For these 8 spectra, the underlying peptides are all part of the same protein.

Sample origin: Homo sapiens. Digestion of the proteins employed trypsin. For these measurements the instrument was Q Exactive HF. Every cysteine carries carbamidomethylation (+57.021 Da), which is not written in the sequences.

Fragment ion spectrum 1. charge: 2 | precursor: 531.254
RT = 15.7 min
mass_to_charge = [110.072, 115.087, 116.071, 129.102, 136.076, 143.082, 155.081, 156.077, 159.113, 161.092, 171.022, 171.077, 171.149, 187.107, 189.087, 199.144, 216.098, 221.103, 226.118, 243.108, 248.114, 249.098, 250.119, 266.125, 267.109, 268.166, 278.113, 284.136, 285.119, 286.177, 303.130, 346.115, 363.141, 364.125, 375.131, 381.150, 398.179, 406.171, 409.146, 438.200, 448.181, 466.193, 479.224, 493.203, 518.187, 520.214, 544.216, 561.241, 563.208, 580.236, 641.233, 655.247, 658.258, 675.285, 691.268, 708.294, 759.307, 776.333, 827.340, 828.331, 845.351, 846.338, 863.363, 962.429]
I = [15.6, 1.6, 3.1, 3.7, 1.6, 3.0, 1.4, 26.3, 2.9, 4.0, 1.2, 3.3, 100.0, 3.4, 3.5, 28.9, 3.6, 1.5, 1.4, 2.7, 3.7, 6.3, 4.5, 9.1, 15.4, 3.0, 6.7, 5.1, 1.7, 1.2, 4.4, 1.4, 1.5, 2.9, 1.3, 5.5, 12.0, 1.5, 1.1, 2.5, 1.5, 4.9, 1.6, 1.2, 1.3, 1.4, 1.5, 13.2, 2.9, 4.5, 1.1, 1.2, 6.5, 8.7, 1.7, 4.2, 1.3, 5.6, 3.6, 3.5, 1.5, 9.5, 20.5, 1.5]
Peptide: VVSTNYNQH
Match probability: 99%
Fragment matches: a2 171.149, b2 199.144, y1 156.077, y7 863.363, imm. H 110.072, y2-NH3 267.109, y4 561.241, y3 398.179, y7-NH3 846.338, y2-H2O 266.125, y5 675.285, NY internal 278.113, y5-NH3 658.258, y6 776.333, y3-NH3 381.150, y2 284.136, STNY internal 466.193, NY-CO internal 250.119, STN internal 303.130, ST-CO internal 161.092, TN internal 216.098, ST internal 189.087, VS internal 187.107, ST-H2O internal 171.077, b3-H2O 268.166, VS-CO internal 159.113, NQ internal 243.108, STN-H2O internal 285.119, imm. Y 136.076, y7-H2O 845.351, y4-NH3 544.216, YNQ internal 406.171, y8 962.429, NYNQ internal 520.214, y6-NH3 759.307, TNYN internal 493.203, b3 286.177

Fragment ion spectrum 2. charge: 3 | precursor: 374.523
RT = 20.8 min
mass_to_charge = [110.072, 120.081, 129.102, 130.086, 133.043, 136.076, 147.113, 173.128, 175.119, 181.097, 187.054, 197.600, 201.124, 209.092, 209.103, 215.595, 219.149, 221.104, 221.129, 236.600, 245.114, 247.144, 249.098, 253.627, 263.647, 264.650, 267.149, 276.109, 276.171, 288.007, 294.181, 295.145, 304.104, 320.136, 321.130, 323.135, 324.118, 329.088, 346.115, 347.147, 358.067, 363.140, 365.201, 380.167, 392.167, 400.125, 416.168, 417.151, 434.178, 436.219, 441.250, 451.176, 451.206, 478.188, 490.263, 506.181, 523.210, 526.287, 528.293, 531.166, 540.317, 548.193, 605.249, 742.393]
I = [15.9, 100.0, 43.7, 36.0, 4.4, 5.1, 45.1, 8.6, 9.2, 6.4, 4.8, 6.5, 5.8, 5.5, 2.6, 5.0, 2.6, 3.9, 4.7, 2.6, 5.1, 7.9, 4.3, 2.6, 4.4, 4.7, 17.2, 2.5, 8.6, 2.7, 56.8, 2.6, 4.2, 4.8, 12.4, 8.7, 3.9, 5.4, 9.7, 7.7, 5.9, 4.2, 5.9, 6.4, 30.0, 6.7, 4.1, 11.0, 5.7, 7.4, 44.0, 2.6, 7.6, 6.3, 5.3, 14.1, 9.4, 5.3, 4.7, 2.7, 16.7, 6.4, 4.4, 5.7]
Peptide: NQHAMVFFK
Match probability: 99%
Fragment matches: imm. F 120.081, y2 294.181, y1 147.113, y3 441.250, y1-H2O 129.102, y1-NH3 130.086, FF-CO internal 267.149, y4 540.317, imm. H 110.072, y2-H2O 276.171, VF internal 247.144, b4 451.206, b3 380.167, b4-NH3 434.178, y6 742.393, y3^2 221.129, b3-NH3 363.140, VF-CO internal 219.149, HA internal 209.103, FF internal 295.145

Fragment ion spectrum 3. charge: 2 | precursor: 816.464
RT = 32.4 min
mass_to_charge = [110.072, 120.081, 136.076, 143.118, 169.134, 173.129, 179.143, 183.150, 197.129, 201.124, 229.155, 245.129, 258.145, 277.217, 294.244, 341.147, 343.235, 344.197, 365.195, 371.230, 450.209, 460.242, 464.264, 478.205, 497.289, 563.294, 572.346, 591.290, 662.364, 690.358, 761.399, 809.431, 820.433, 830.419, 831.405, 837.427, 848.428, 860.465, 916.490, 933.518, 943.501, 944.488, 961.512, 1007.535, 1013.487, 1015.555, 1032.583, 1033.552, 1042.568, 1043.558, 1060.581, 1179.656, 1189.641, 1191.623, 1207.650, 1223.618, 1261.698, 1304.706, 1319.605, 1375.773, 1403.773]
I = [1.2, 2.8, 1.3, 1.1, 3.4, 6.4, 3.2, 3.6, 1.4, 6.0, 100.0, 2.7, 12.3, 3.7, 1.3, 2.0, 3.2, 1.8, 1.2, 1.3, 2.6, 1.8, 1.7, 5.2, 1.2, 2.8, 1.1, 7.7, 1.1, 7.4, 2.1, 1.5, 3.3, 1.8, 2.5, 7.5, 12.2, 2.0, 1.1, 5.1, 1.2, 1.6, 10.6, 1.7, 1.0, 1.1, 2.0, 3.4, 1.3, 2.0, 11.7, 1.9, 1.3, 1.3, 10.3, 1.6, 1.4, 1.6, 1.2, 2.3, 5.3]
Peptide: SLGLPENHIVFPVPI
Match probability: 99%
Fragment matches: y2 229.155, b3 258.145, b8 848.428, b10 1060.581, b9 961.512, b11 1207.650, PENHI internal 591.290, PENHIV internal 690.358, a2 173.129, b2 201.124, b13 1403.773, PENH internal 478.205, a9 933.518, PV-CO internal 169.134, a8 820.433, a4 343.235, imm. F 120.081, FP internal 245.129, b8-NH3 831.405, a13 1375.773, a10 1032.583, b10-NH3 1043.558, PEN internal 341.147, a11 1179.656, b8-H2O 830.419, VFP internal 344.197, NHIV internal 464.264, b9-NH3 944.488, b12 1304.706, PV internal 197.129, y11 1261.698, b10-H2O 1042.568, b4 371.230, b11-H2O 1189.641, imm. H 110.072, b9-H2O 943.501, HIVF internal 497.289, NHI internal 365.195, y5 572.346

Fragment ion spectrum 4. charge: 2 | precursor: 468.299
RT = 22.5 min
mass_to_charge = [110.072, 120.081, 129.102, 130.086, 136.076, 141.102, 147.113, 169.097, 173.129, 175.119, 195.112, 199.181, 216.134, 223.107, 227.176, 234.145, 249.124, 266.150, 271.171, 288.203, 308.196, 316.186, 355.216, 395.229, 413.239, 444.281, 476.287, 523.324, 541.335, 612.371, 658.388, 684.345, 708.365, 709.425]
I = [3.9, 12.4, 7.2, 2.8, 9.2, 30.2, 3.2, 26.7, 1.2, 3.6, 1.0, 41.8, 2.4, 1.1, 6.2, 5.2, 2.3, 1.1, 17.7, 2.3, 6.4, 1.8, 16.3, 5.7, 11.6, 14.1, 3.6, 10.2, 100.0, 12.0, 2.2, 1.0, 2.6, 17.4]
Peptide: LIPAPPLSK
Match probability: 99%
Fragment matches: y5 541.335, a2 199.181, PA-CO internal 141.102, PA internal 169.097, y5^2 271.171, y7 709.425, y7^2 355.216, y4 444.281, y6 612.371, y5-H2O 523.324, y1-H2O 129.102, PPL internal 308.196, b2 227.176, PPLS internal 395.229, y2 234.145, PAPPL internal 476.287, y1 147.113, y1-NH3 130.086, y2-H2O 216.134, PAP internal 266.150, PP internal 195.112

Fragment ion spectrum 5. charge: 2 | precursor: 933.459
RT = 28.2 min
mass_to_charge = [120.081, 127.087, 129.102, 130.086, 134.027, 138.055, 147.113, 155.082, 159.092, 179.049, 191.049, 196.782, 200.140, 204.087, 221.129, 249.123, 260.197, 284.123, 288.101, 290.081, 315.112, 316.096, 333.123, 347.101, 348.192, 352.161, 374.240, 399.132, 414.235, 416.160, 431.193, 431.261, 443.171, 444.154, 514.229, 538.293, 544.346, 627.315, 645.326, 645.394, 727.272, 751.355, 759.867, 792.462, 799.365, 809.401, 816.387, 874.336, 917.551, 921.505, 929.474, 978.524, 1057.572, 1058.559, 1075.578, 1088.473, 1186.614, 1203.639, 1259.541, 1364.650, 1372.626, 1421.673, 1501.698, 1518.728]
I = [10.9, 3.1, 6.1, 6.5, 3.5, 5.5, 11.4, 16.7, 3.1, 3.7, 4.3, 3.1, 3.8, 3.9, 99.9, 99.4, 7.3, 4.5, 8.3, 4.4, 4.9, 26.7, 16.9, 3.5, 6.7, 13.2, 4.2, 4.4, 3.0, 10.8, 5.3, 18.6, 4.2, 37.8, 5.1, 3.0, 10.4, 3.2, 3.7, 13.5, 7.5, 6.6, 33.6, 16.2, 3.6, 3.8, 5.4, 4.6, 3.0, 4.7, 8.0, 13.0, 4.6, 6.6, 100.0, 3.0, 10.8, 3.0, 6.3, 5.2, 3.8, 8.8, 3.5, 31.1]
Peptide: TFVPGCQ(+0.98)PGEFTLGNIK
Match probability: 98%
Fragment matches: y10 1075.578, a2 221.129, b2 249.123, PGCQ(+0.98) internal 444.154, y14^2 759.867, y14 1518.728, y4 431.261, PG internal 155.082, y7 792.462, y6 645.394, y9 978.524, y1 147.113, imm. F 120.081, y11-H2O 1186.614, y5 544.346, y13 1421.673, y2 260.197, b3 348.192, y10-NH3 1058.559, y14-NH3^2 751.355, y1-NH3 130.086, y1-H2O 129.102, PGEF internal 431.193, y12 1364.650, PGC internal 315.112, y8 921.505, y10-H2O 1057.572, Q(+0.98)PG internal 284.123, CQ(+0.98) internal 290.081, y3 374.240, y15^2 809.401, PGEFTL internal 645.326, y14-NH3 1501.698, GCQ(+0.98) internal 347.101, PG-CO internal 127.087, y4-NH3 414.235, y10^2 538.293

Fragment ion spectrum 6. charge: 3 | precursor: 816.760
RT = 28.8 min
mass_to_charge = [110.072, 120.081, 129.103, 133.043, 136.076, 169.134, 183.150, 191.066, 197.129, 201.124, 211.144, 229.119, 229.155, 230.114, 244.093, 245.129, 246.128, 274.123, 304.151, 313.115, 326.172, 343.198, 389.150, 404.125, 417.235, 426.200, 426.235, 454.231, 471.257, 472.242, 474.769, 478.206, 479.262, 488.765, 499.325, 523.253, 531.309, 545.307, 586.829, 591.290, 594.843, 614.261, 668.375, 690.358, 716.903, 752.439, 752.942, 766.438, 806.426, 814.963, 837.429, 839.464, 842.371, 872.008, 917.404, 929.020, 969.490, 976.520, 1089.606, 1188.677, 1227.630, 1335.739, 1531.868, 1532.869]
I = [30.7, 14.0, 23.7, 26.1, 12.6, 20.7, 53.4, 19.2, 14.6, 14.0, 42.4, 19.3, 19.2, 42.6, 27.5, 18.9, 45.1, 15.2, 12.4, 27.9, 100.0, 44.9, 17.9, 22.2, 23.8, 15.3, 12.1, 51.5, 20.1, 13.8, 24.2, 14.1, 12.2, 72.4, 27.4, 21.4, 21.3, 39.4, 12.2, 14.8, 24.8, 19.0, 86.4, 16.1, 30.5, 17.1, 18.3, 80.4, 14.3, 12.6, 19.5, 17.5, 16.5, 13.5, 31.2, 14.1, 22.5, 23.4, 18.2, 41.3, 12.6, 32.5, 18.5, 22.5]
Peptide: KSLGLPENHIVFPVPIDQCIDG
Match probability: 99%
Fragment matches: PID internal 326.172, b12^2 668.375, b14^2 766.438, b9^2 488.765, LPEN internal 454.231, b11 1188.677, b10^2 545.307, b12 1335.739, y8 917.404, imm. H 110.072, b13^2 716.903, b5 499.325, imm. C(cam) 133.043, b11^2 594.843, b9 976.520, b14 M+1 1532.869, DQC internal 404.125, y2 191.066, PIDQC internal 614.261, b14 1531.868, b10 1089.606, CID internal 389.150, b8 839.464, PENHIV internal 690.358, PENHI internal 591.290, b17^2 929.020, PENH internal 478.206, imm. F 120.081, b15^2 814.963, y3 304.151

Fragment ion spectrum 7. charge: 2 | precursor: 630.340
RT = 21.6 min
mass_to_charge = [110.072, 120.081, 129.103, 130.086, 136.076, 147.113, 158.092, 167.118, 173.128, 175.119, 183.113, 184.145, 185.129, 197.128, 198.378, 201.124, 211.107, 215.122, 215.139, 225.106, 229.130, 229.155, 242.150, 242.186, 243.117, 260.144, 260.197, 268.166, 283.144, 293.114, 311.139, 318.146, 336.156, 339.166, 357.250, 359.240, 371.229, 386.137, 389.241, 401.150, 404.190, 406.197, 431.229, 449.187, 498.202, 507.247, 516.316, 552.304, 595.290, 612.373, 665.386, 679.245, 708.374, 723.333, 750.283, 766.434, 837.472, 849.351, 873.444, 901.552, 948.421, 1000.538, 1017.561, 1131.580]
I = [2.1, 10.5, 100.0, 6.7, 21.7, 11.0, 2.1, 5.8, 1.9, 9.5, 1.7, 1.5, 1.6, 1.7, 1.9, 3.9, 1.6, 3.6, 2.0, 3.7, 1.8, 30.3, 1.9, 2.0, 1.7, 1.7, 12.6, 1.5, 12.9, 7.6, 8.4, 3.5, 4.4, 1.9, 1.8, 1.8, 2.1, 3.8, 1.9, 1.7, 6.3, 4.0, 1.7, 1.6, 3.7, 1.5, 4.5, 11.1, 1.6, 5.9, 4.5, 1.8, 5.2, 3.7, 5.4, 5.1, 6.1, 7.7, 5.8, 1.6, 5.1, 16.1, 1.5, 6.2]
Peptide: KMYATIYELK
Match probability: 99%
Fragment matches: y1-H2O 129.103, imm. Y 136.076, y8 1000.538, y2 260.197, y4 552.304, y1 147.113, y1-NH3 130.086, y9 1131.580, y7 837.472, b6 708.374, y6 766.434, y5 665.386, YAT internal 336.156, IYE internal 406.197, YAT-H2O internal 318.146, y3-H2O 371.229, y2-H2O 242.186, y3 389.241, b2 260.144, b2-NH3 243.117, b5 595.290, TIYE internal 507.247

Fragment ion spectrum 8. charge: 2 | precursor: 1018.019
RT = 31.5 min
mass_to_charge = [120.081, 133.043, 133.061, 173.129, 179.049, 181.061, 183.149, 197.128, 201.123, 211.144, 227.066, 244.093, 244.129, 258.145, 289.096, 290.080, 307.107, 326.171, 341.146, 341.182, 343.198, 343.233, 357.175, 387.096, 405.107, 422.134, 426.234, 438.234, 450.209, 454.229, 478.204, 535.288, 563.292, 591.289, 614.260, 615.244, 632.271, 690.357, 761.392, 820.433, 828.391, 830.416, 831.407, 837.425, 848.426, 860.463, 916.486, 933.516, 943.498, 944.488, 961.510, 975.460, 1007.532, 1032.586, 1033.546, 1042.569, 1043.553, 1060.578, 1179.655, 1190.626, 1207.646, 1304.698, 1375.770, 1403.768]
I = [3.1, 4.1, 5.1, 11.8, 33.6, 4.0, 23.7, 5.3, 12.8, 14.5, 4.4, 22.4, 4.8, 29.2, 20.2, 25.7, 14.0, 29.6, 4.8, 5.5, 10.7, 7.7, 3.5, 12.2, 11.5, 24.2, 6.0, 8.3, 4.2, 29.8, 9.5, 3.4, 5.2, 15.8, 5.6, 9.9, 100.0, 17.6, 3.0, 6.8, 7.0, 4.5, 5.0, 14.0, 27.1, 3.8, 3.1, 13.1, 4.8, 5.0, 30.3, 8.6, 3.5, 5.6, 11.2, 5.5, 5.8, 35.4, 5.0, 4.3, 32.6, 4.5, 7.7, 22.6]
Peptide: SLGLPENHIVFPVPIDQC
Match probability: 99%
Fragment matches: y5 632.271, b10 1060.578, y1 179.049, b11 1207.646, b9 961.510, LPEN internal 454.229, PID internal 326.171, b3 258.145, b8 848.426, y2-NH3 290.080, y3 422.134, LP-CO internal 183.149, b13 1403.768, EN internal 244.093, y2-H2O 289.096, PENHIV internal 690.357, PENHI internal 591.289, LP internal 211.144, y2 307.107, a9 933.516, b2 201.123, a2 173.129, y3-NH3 405.107, y5-NH3 615.244, PENH internal 478.204, y8 975.460, a13 1375.770, y7 828.391, a8 820.433, b10-NH3 1043.553, a10 1032.586, y5-H2O 614.260, b10-H2O 1042.569, PV internal 197.128, b9-NH3 944.488, a11 1179.655, b8-NH3 831.407, PEN internal 341.146, b9-H2O 943.498, b12 1304.698, b8-H2O 830.416, b11-NH3 1190.626, imm. C(cam) 133.043, IDQ internal 357.175, imm. F 120.081

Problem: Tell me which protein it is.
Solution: Neutrophil gelatinase-associated lipocalin (LCN2, P80188).

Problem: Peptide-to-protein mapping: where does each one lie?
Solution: LIPAPPLSK (27-35), KMYATIYELK (70-79), TFVPGCQPGEFTLGNIK (102-118), VVSTNYNQH (130-138), NQHAMVFFK (136-144), KSLGLPENHIVFPVPIDQCIDG (177-198), SLGLPENHIVFPVPI (178-192), SLGLPENHIVFPVPIDQC (178-195).

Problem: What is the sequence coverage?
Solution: They cover 73 of 198 residues (37%).